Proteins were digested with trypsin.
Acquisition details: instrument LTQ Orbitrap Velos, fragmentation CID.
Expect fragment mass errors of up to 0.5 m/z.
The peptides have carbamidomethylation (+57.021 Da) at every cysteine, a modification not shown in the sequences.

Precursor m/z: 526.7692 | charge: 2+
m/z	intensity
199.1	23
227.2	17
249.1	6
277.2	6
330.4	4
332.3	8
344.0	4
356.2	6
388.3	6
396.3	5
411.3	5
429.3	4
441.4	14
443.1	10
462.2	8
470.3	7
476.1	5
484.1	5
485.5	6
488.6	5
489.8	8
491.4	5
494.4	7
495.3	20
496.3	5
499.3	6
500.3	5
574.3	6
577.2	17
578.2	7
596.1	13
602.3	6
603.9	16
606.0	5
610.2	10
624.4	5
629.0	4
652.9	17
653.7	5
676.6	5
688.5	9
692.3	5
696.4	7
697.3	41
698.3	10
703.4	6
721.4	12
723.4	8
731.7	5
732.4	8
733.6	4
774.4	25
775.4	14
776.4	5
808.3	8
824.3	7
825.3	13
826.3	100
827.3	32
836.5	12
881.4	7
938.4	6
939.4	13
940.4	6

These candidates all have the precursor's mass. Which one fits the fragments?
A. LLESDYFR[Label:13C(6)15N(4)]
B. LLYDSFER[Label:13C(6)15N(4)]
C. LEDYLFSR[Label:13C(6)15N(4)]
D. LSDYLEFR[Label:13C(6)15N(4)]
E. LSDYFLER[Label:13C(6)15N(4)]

Answer: A, LLESDYFR[Label:13C(6)15N(4)].

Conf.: 0.99
Ions assigned:
826.3 → y6
697.3 → y5
827.3 → y6 13C
199.1 → a2
495.3 → y3
227.2 → b2
939.4 → y7
721.4 → b6
698.3 → y5 13C
610.2 → y4
443.1 → b4
808.3 → y6-H2O
332.3 → y2
703.4 → b6-H2O
356.2 → b3
940.4 → y7 13C
496.3 → y3 13C